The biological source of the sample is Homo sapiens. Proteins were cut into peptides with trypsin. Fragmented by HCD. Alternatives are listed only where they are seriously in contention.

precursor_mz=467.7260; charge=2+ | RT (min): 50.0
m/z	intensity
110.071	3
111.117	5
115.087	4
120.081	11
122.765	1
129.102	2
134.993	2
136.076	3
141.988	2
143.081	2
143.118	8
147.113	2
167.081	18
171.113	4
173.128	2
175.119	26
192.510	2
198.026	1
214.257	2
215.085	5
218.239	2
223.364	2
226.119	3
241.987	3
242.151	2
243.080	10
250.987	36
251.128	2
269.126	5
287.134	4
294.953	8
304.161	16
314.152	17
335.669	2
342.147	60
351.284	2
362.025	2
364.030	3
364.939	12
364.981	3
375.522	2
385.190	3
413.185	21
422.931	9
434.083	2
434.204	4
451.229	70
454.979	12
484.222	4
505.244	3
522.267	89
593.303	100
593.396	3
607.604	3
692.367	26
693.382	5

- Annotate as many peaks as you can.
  [(175.12, "y_1 +R"), (304.16, "y_2 +E"), (451.23, "y_3 +F"), (522.27, "y_4 +A"), (593.30, "y_5 +A"), (692.37, "y_6 +V"), (243.08, "b_2 +(-17.03)-QM"), (342.15, "b_3 +V"), (413.19, "b_4 +A"), (484.22, "b_5 +A"), (287.13, "y_2-NH3"), (434.20, "y_3-NH3"), (505.24, "y_4-NH3"), (215.09, "a_2"), (314.15, "a_3"), (385.19, "a_4"), (115.09, "AA-CO internal"), (143.08, "AA internal"), (143.12, "VA-CO internal"), (171.11, "VA internal"), (242.15, "VAA internal"), (120.08, "Imm-F")]

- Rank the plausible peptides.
  (-17.03)-QMVAAFER (99%)

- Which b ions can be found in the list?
  b2, b3, b4 and b5.